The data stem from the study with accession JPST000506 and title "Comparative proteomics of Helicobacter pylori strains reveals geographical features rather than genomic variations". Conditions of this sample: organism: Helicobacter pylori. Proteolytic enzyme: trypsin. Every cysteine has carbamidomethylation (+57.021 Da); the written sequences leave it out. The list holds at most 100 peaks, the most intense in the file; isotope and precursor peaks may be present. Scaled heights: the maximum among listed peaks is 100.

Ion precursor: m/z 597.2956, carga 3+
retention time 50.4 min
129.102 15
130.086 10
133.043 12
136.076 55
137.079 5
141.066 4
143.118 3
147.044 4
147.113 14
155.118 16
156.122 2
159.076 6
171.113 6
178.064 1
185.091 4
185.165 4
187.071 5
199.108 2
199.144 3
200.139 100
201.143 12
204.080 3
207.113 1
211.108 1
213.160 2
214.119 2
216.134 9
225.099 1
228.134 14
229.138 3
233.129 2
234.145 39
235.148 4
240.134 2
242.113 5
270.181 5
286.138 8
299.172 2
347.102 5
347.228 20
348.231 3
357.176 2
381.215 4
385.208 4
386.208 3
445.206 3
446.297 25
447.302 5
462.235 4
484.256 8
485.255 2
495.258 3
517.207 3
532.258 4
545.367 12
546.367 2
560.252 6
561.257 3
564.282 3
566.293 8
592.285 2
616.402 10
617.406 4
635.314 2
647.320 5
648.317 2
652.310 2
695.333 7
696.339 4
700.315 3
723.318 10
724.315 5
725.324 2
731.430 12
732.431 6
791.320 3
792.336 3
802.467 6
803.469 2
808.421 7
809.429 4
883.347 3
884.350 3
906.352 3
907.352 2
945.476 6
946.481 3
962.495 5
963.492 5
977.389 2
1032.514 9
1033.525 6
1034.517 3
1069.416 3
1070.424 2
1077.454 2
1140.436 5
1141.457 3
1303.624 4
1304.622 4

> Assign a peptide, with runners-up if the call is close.
DISATNGVSHLEANFSK [0.99]

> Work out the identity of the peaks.
129.10 [y1-18]; 130.09 [y1-17]; 147.11 [y1]; 211.11 [b2-18]; 216.13 [y2-18]; 234.15 [y2]; 235.15 [y2+i]; 381.22 [y3]; 495.26 [y4]; 566.29 [y5]; 695.33 [y6]; 696.34 [y6+i]; 808.42 [y7]; 809.43 [y7+i]; 945.48 [y8]; 946.48 [y8+i]; 1032.51 [y9]; 1033.53 [y9+i]

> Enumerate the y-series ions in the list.
y1, y2, y3, y4, y5, y6, y7, y8 and y9.

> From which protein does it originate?
CagA protein (cagA, E0WIG4, Helicobacter pylori), residues 281 to 297.